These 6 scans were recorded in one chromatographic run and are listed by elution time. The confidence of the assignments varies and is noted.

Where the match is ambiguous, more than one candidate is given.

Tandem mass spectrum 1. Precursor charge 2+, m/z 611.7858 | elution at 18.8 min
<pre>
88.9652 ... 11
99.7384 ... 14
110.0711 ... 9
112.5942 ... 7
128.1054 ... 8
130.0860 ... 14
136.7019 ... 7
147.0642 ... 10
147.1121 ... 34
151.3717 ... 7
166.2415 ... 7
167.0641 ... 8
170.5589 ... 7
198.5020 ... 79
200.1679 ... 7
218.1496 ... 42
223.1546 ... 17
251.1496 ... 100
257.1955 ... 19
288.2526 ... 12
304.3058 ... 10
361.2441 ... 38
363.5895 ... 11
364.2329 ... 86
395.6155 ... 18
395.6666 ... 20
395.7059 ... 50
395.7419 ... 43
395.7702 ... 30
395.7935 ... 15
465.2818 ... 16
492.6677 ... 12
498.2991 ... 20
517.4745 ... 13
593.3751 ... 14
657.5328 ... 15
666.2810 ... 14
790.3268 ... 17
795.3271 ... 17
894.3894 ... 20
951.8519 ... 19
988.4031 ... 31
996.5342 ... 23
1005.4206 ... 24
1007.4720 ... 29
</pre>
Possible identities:
1. QSLVESSHDAK, carrying a sodium ion in place of a proton (+21.982 Da) at an undetermined site: 90%
Species: Schistosoma mansoni | Neutral mass: 1221.557 Da
Ion assignments:
<pre>
88.9652 ... 11 [unassigned]
99.7384 ... 14 [unassigned]
110.0711 ... 9 [Imm-H]
112.5942 ... 7 [unassigned]
128.1054 ... 8 [unassigned]
130.0860 ... 14 [y1-NH3]
136.7019 ... 7 [unassigned]
147.0642 ... 10 [unassigned]
147.1121 ... 34 [y1]
151.3717 ... 7 [unassigned]
166.2415 ... 7 [unassigned]
167.0641 ... 8 [unassigned]
170.5589 ... 7 [unassigned]
198.5020 ... 79 [unassigned]
200.1679 ... 7 [unassigned]
218.1496 ... 42 [y2]
223.1546 ... 17 [unassigned]
251.1496 ... 100 [unassigned]
257.1955 ... 19 [unassigned]
288.2526 ... 12 [unassigned]
304.3058 ... 10 [unassigned]
361.2441 ... 38 [unassigned]
363.5895 ... 11 [unassigned]
364.2329 ... 86 [unassigned]
395.6155 ... 18 [unassigned]
395.6666 ... 20 [unassigned]
395.7059 ... 50 [unassigned]
395.7419 ... 43 [unassigned]
395.7702 ... 30 [unassigned]
395.7935 ... 15 [unassigned]
465.2818 ... 16 [unassigned]
492.6677 ... 12 [unassigned]
498.2991 ... 20 [unassigned]
517.4745 ... 13 [unassigned]
593.3751 ... 14 [unassigned]
657.5328 ... 15 [unassigned]
666.2810 ... 14 [y6]
790.3268 ... 17 [unassigned]
795.3271 ... 17 [y7]
894.3894 ... 20 [y8]
951.8519 ... 19 [unassigned]
988.4031 ... 31 [b9-NH3]
996.5342 ... 23 [unassigned]
1005.4206 ... 24 [b9]
1007.4720 ... 29 [y9]
</pre>

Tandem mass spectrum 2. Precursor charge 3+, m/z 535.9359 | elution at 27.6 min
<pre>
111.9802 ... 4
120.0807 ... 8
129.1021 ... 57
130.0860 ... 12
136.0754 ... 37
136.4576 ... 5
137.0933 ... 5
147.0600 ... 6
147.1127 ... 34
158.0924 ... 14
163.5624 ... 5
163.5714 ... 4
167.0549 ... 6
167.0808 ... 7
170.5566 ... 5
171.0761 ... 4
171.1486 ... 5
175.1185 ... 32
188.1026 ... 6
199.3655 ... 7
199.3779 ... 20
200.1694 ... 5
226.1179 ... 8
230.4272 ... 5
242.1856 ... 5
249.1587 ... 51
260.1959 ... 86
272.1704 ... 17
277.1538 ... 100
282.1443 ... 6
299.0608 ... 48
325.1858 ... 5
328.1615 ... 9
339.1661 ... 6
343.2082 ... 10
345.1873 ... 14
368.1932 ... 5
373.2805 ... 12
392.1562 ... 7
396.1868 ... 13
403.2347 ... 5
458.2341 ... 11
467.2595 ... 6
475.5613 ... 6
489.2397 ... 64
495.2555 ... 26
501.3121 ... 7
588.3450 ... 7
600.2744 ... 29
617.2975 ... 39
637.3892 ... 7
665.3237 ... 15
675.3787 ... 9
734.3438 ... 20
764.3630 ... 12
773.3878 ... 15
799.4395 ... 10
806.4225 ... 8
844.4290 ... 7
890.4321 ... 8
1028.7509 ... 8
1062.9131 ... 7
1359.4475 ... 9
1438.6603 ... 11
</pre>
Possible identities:
1. VGPP(+15.99)GAP(+15.99)GPAGVQGSP(+15.99)GR: 70%
Neutral mass: 1604.786 Da
Ion assignments:
<pre>
111.9802 ... 4 [unassigned]
120.0807 ... 8 [unassigned]
129.1021 ... 57 [a2]
130.0860 ... 12 [unassigned]
136.0754 ... 37 [unassigned]
136.4576 ... 5 [unassigned]
137.0933 ... 5 [unassigned]
147.0600 ... 6 [unassigned]
147.1127 ... 34 [unassigned]
158.0924 ... 14 [y1-NH3]
163.5624 ... 5 [unassigned]
163.5714 ... 4 [unassigned]
167.0549 ... 6 [unassigned]
167.0808 ... 7 [unassigned]
170.5566 ... 5 [unassigned]
171.0761 ... 4 [unassigned]
171.1486 ... 5 [unassigned]
175.1185 ... 32 [y1]
188.1026 ... 6 [unassigned]
199.3655 ... 7 [unassigned]
199.3779 ... 20 [unassigned]
200.1694 ... 5 [unassigned]
226.1179 ... 8 [GPA internal]
230.4272 ... 5 [unassigned]
242.1856 ... 5 [unassigned]
249.1587 ... 51 [unassigned]
260.1959 ... 86 [unassigned]
272.1704 ... 17 [unassigned]
277.1538 ... 100 [unassigned]
282.1443 ... 6 [unassigned]
299.0608 ... 48 [unassigned]
325.1858 ... 5 [PAGV internal]
328.1615 ... 9 [y3-NH3]
339.1661 ... 6 [PP(+15.99)GA internal]
343.2082 ... 10 [unassigned]
345.1873 ... 14 [y3]
368.1932 ... 5 [unassigned]
373.2805 ... 12 [unassigned]
392.1562 ... 7 [unassigned]
396.1868 ... 13 [P(+15.99)GPAG internal]
403.2347 ... 5 [unassigned]
458.2341 ... 11 [unassigned]
467.2595 ... 6 [a6]
475.5613 ... 6 [unassigned]
489.2397 ... 64 [y5]
495.2555 ... 26 [b6]
501.3121 ... 7 [unassigned]
588.3450 ... 7 [unassigned]
600.2744 ... 29 [y6-NH3]
617.2975 ... 39 [y6]
637.3892 ... 7 [unassigned]
665.3237 ... 15 [b8]
675.3787 ... 9 [unassigned]
734.3438 ... 20 [unassigned]
764.3630 ... 12 [unassigned]
773.3878 ... 15 [y8]
799.4395 ... 10 [unassigned]
806.4225 ... 8 [unassigned]
844.4290 ... 7 [y9]
890.4321 ... 8 [b11]
1028.7509 ... 8 [unassigned]
1062.9131 ... 7 [unassigned]
1359.4475 ... 9 [unassigned]
1438.6603 ... 11 [unassigned]
</pre>

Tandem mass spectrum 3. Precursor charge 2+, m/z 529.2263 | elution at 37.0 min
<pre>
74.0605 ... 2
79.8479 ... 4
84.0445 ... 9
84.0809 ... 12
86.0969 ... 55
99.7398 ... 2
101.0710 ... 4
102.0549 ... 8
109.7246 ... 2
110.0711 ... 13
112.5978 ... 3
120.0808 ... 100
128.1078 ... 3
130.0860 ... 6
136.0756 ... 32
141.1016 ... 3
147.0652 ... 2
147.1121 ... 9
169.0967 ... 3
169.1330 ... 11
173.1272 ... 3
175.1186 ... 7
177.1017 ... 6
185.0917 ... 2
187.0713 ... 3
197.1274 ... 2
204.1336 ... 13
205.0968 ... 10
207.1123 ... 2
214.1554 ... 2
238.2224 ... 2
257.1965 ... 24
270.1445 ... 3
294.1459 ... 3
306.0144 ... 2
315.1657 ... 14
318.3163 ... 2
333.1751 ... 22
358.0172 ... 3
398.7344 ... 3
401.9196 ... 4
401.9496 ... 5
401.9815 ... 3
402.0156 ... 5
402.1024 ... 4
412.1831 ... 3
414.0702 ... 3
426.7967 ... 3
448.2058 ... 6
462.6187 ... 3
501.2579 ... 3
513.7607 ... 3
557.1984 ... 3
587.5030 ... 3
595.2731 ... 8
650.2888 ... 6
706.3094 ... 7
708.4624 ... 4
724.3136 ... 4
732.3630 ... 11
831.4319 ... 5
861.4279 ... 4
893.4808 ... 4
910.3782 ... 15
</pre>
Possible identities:
1. FGEEFDE(+57.02)K: 75%
Neutral mass: 1056.438 Da
Ion assignments:
<pre>
74.0605 ... 2 [unassigned]
79.8479 ... 4 [unassigned]
84.0445 ... 9 [Imm-E-H2O]
84.0809 ... 12 [Imm-K-NH3]
86.0969 ... 55 [unassigned]
99.7398 ... 2 [unassigned]
101.0710 ... 4 [unassigned]
102.0549 ... 8 [Imm-E]
109.7246 ... 2 [unassigned]
110.0711 ... 13 [unassigned]
112.5978 ... 3 [unassigned]
120.0808 ... 100 [Imm-F]
128.1078 ... 3 [unassigned]
130.0860 ... 6 [y1-NH3]
136.0756 ... 32 [unassigned]
141.1016 ... 3 [unassigned]
147.0652 ... 2 [unassigned]
147.1121 ... 9 [y1]
169.0967 ... 3 [unassigned]
169.1330 ... 11 [unassigned]
173.1272 ... 3 [unassigned]
175.1186 ... 7 [unassigned]
177.1017 ... 6 [a2]
185.0917 ... 2 [unassigned]
187.0713 ... 3 [unassigned]
197.1274 ... 2 [unassigned]
204.1336 ... 13 [unassigned]
205.0968 ... 10 [b2]
207.1123 ... 2 [unassigned]
214.1554 ... 2 [unassigned]
238.2224 ... 2 [unassigned]
257.1965 ... 24 [unassigned]
270.1445 ... 3 [unassigned]
294.1459 ... 3 [unassigned]
306.0144 ... 2 [unassigned]
315.1657 ... 14 [y2-H2O]
318.3163 ... 2 [unassigned]
333.1751 ... 22 [y2]
358.0172 ... 3 [unassigned]
398.7344 ... 3 [unassigned]
401.9196 ... 4 [unassigned]
401.9496 ... 5 [unassigned]
401.9815 ... 3 [unassigned]
402.0156 ... 5 [unassigned]
402.1024 ... 4 [unassigned]
412.1831 ... 3 [unassigned]
414.0702 ... 3 [unassigned]
426.7967 ... 3 [unassigned]
448.2058 ... 6 [y3]
462.6187 ... 3 [unassigned]
501.2579 ... 3 [unassigned]
513.7607 ... 3 [unassigned]
557.1984 ... 3 [unassigned]
587.5030 ... 3 [unassigned]
595.2731 ... 8 [y4]
650.2888 ... 6 [unassigned]
706.3094 ... 7 [y5-H2O]
708.4624 ... 4 [unassigned]
724.3136 ... 4 [y5]
732.3630 ... 11 [unassigned]
831.4319 ... 5 [unassigned]
861.4279 ... 4 [unassigned]
893.4808 ... 4 [unassigned]
910.3782 ... 15 [y7]
</pre>

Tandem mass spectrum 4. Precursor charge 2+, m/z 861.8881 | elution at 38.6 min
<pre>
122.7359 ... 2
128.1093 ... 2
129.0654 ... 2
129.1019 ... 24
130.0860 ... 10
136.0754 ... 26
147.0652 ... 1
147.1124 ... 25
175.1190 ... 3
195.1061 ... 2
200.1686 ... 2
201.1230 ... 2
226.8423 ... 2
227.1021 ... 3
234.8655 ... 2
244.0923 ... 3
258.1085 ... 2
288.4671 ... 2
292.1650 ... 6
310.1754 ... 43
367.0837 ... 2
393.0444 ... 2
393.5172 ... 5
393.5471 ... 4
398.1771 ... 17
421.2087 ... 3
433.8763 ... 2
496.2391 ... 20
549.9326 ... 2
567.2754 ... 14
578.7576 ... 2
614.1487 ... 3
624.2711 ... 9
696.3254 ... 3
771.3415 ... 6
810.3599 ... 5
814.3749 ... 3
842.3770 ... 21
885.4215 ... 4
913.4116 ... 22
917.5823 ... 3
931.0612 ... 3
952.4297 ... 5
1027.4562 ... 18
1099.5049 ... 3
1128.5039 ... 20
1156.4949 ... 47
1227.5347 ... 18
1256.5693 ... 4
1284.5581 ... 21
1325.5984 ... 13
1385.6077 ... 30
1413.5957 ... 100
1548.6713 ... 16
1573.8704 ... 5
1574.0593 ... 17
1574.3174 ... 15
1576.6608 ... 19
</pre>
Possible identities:
1. SN(-17.03)GRPEFAANEAGEYK: 70%
Neutral mass: 1721.762 Da
Ion assignments:
<pre>
122.7359 ... 2 [unassigned]
128.1093 ... 2 [unassigned]
129.0654 ... 2 [AG internal]
129.1019 ... 24 [y1-H2O]
130.0860 ... 10 [y1-NH3]
136.0754 ... 26 [Imm-Y]
147.0652 ... 1 [unassigned]
147.1124 ... 25 [y1]
175.1190 ... 3 [unassigned]
195.1061 ... 2 [unassigned]
200.1686 ... 2 [unassigned]
201.1230 ... 2 [unassigned]
226.8423 ... 2 [unassigned]
227.1021 ... 3 [PE internal]
234.8655 ... 2 [unassigned]
244.0923 ... 3 [NE internal]
258.1085 ... 2 [EAG internal]
288.4671 ... 2 [unassigned]
292.1650 ... 6 [y2-H2O]
310.1754 ... 43 [y2]
367.0837 ... 2 [unassigned]
393.0444 ... 2 [unassigned]
393.5172 ... 5 [unassigned]
393.5471 ... 4 [unassigned]
398.1771 ... 17 [b4]
421.2087 ... 3 [y3-H2O]
433.8763 ... 2 [unassigned]
496.2391 ... 20 [y4]
549.9326 ... 2 [unassigned]
567.2754 ... 14 [y5]
578.7576 ... 2 [b11^2]
614.1487 ... 3 [unassigned]
624.2711 ... 9 [b6]
696.3254 ... 3 [unassigned]
771.3415 ... 6 [b7]
810.3599 ... 5 [y7]
814.3749 ... 3 [unassigned]
842.3770 ... 21 [b8]
885.4215 ... 4 [a9]
913.4116 ... 22 [b9]
917.5823 ... 3 [unassigned]
931.0612 ... 3 [unassigned]
952.4297 ... 5 [y9]
1027.4562 ... 18 [b10]
1099.5049 ... 3 [y10]
1128.5039 ... 20 [a11]
1156.4949 ... 47 [b11]
1227.5347 ... 18 [b12]
1256.5693 ... 4 [a13]
1284.5581 ... 21 [b13]
1325.5984 ... 13 [y12]
1385.6077 ... 30 [a14]
1413.5957 ... 100 [b14]
1548.6713 ... 16 [a15]
1573.8704 ... 5 [unassigned]
1574.0593 ... 17 [unassigned]
1574.3174 ... 15 [unassigned]
1576.6608 ... 19 [b15]
</pre>

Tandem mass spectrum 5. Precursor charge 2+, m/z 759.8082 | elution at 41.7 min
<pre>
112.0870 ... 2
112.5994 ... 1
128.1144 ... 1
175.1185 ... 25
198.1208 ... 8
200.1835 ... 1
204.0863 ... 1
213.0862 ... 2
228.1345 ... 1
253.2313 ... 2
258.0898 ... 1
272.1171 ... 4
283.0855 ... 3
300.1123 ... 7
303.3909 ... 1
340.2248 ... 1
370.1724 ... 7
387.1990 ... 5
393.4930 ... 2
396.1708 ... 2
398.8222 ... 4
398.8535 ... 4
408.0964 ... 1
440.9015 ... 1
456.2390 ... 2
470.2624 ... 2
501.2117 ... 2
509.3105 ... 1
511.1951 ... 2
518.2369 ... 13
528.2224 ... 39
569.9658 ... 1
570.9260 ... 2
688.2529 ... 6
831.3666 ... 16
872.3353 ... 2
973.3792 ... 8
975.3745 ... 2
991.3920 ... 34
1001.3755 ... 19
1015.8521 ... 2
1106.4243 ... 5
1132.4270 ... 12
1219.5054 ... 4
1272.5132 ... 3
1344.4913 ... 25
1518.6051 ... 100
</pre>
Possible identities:
1. C(+39.99)RIDC(+57.02)PSEMPDR: 75%
Neutral mass: 1517.602 Da
Ion assignments:
<pre>
112.0870 ... 2 [Imm-R-NH3]
112.5994 ... 1 [unassigned]
128.1144 ... 1 [unassigned]
175.1185 ... 25 [y1]
198.1208 ... 8 [unassigned]
200.1835 ... 1 [unassigned]
204.0863 ... 1 [unassigned]
213.0862 ... 2 [PD internal]
228.1345 ... 1 [unassigned]
253.2313 ... 2 [unassigned]
258.0898 ... 1 [C(+57.02)P internal]
272.1171 ... 4 [a2]
283.0855 ... 3 [b2-NH3]
300.1123 ... 7 [b2]
303.3909 ... 1 [unassigned]
340.2248 ... 1 [unassigned]
370.1724 ... 7 [y3-NH3]
387.1990 ... 5 [y3]
393.4930 ... 2 [unassigned]
396.1708 ... 2 [b3-NH3]
398.8222 ... 4 [unassigned]
398.8535 ... 4 [unassigned]
408.0964 ... 1 [unassigned]
440.9015 ... 1 [unassigned]
456.2390 ... 2 [unassigned]
470.2624 ... 2 [unassigned]
501.2117 ... 2 [y4-NH3]
509.3105 ... 1 [unassigned]
511.1951 ... 2 [b4-NH3]
518.2369 ... 13 [y4]
528.2224 ... 39 [b4]
569.9658 ... 1 [unassigned]
570.9260 ... 2 [unassigned]
688.2529 ... 6 [b5]
831.3666 ... 16 [y7]
872.3353 ... 2 [b7]
973.3792 ... 8 [y8-H2O]
975.3745 ... 2 [unassigned]
991.3920 ... 34 [y8]
1001.3755 ... 19 [b8]
1015.8521 ... 2 [unassigned]
1106.4243 ... 5 [y9]
1132.4270 ... 12 [b9]
1219.5054 ... 4 [y10]
1272.5132 ... 3 [unassigned]
1344.4913 ... 25 [b11]
1518.6051 ... 100 [p]
</pre>

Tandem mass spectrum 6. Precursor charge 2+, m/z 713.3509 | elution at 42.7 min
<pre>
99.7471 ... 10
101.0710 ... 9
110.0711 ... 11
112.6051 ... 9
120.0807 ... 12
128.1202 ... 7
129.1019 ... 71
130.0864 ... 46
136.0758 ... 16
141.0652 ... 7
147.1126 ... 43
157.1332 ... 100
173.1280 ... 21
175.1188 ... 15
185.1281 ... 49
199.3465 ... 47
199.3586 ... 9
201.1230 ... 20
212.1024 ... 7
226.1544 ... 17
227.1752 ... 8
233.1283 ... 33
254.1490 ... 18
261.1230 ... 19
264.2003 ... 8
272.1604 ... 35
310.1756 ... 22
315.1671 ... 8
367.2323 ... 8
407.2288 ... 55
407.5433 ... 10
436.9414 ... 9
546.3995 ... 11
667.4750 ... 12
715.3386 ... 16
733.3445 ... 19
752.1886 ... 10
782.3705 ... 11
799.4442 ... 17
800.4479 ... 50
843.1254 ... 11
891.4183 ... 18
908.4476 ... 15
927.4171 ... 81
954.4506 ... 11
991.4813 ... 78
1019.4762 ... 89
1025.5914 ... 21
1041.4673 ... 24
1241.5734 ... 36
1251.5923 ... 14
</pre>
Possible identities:
1. AISLNPDSAQPYK + a sodium ion in place of a proton (+21.982 Da) (site open): 90%
Species: Schistosoma mansoni | Neutral mass: 1424.687 Da
Ion assignments:
<pre>
99.7471 ... 10 [unassigned]
101.0710 ... 9 [Imm-Q]
110.0711 ... 11 [unassigned]
112.6051 ... 9 [unassigned]
120.0807 ... 12 [unassigned]
128.1202 ... 7 [unassigned]
129.1019 ... 71 [y1-H2O]
130.0864 ... 46 [y1-NH3]
136.0758 ... 16 [Imm-Y]
141.0652 ... 7 [unassigned]
147.1126 ... 43 [y1]
157.1332 ... 100 [a2]
173.1280 ... 21 [IS-CO internal]
175.1188 ... 15 [unassigned]
185.1281 ... 49 [b2]
199.3465 ... 47 [unassigned]
199.3586 ... 9 [unassigned]
201.1230 ... 20 [IS internal]
212.1024 ... 7 [NP internal]
226.1544 ... 17 [unassigned]
227.1752 ... 8 [unassigned]
233.1283 ... 33 [PY-CO internal]
254.1490 ... 18 [b3-H2O]
261.1230 ... 19 [PY internal]
264.2003 ... 8 [unassigned]
272.1604 ... 35 [b3]
310.1756 ... 22 [y2]
315.1671 ... 8 [SLN internal]
367.2323 ... 8 [b4-H2O]
407.2288 ... 55 [y3]
407.5433 ... 10 [unassigned]
436.9414 ... 9 [unassigned]
546.3995 ... 11 [unassigned]
667.4750 ... 12 [unassigned]
715.3386 ... 16 [b7-H2O]
733.3445 ... 19 [b7]
752.1886 ... 10 [unassigned]
782.3705 ... 11 [unassigned]
799.4442 ... 17 [unassigned]
800.4479 ... 50 [unassigned]
843.1254 ... 11 [unassigned]
891.4183 ... 18 [b9]
908.4476 ... 15 [unassigned]
927.4171 ... 81 [y8]
954.4506 ... 11 [unassigned]
991.4813 ... 78 [a10]
1019.4762 ... 89 [b10]
1025.5914 ... 21 [unassigned]
1041.4673 ... 24 [y9]
1241.5734 ... 36 [y11]
1251.5923 ... 14 [unassigned]
</pre>

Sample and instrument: The sample analysed here came from Schistosoma mansoni. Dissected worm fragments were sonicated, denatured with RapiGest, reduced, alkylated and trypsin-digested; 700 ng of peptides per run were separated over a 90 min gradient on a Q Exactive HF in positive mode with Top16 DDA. Conditions of this sample: material: esophageal fragment of adult worm; time: adult, 45 days after mouse infection. Digestion was done with trypsin. Acquisition was done on Q Exactive HF.